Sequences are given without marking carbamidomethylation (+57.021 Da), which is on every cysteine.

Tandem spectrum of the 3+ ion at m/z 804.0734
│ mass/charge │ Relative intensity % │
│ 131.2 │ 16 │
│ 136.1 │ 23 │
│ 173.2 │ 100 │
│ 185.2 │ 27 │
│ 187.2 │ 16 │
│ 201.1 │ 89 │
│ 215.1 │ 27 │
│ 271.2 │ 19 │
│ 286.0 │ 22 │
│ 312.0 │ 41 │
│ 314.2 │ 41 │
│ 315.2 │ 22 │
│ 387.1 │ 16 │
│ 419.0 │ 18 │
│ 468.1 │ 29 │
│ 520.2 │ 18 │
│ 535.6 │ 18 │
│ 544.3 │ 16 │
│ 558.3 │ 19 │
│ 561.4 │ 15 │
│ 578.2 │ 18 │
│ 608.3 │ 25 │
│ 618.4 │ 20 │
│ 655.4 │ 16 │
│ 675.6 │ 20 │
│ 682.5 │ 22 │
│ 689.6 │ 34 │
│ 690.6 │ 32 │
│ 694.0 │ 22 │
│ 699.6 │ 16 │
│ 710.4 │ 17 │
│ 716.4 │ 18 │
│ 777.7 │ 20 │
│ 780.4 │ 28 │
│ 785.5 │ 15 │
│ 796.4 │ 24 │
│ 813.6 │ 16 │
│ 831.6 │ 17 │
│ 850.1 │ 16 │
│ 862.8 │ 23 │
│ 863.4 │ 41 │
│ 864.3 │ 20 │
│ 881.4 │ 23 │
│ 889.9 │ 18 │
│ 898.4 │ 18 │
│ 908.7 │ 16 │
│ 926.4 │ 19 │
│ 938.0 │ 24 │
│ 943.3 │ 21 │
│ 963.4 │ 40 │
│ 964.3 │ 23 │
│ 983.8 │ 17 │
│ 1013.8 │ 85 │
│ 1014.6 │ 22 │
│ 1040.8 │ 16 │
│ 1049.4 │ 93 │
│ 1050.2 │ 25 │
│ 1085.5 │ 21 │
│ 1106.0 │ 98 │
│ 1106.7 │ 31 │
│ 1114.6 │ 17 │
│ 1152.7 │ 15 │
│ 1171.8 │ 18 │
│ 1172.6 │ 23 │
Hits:
  TVLATEATALMHGPDAAAAAAETAR - 0.90
Formula: C101H168N30O36S
Theoretical neutral mass: 2409.1958 Da
Precursor error: +1.1 ppm
Matched intensity: 37%
Protein's organism: Methylorubrum extorquens
Interpreted peaks: 618.4 y6, 689.6 y7, 831.6 y9, 1114.6 y12, 898.4 y19²⁺, 963.4 y20²⁺, 1013.8 y21²⁺, 1049.4 y22²⁺, 1106.0 y23²⁺, 201.1 b2, 314.2 b3, 173.2 a2

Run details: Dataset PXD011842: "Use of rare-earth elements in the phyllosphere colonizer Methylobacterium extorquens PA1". Sample species: Methylorubrum extorquens PA1. Digested with trypsin. Data were collected with HCD fragmentation on Orbitrap Fusion. The fragment scans are low resolution (about ±0.5 m/z).